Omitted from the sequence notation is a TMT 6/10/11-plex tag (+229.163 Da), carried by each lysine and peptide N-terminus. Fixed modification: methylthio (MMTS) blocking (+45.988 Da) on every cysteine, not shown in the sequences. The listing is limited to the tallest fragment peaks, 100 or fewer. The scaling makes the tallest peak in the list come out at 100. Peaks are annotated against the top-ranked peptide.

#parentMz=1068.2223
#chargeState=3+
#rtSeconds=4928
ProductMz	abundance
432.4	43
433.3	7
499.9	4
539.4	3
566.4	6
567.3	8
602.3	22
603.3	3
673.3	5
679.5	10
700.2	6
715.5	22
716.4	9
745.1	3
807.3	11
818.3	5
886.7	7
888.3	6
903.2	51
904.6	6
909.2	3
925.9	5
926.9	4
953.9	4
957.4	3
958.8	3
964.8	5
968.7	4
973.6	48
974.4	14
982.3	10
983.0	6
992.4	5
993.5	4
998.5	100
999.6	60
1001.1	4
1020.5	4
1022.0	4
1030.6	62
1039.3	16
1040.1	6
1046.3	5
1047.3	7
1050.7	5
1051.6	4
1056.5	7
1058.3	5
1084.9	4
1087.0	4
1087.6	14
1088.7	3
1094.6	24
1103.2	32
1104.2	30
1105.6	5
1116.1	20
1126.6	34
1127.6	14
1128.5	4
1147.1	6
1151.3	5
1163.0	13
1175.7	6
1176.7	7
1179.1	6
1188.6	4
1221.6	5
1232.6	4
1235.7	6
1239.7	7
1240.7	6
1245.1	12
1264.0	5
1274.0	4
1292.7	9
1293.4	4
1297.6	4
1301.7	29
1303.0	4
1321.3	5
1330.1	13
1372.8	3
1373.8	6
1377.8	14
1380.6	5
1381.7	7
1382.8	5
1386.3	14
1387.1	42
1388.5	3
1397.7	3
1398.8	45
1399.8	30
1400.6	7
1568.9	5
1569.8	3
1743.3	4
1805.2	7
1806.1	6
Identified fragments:
y4 432.4
y4+i 433.3
y6 602.3
y6+i 603.3
b5 673.3
y7 715.5
y7+i 716.4
y17^2 818.3
y19^2 903.2
b9 973.6
b9+i 974.4
y21^2 982.3
y10 998.5
y10+i 999.6
b10 1030.6
b21^2 1039.3
b23^2 1103.2
y24^2 1116.1
y12 1126.6
y13 1239.7
b26^2 1245.1
b13 1297.6
b28^2 1330.1
b29^2 1386.3
b14 1398.8
b14+i 1399.8
b16 1568.9
b16+i 1569.8
y19 1805.2
y19+i 1806.1
Assignment: GP[Oxidation]SGEAGTAGPP[Oxidation]GTP[Oxidation]GPQGLLGAP[Oxidation]GILGLP[Oxidation]GSR (0.65)

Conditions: The specimen is from Homo sapiens. Proteolysis: trypsin. Fragmentation by CID; spectra measured on Orbitrap Fusion Lumos. MS2 resolution: low (0.5 m/z tolerance).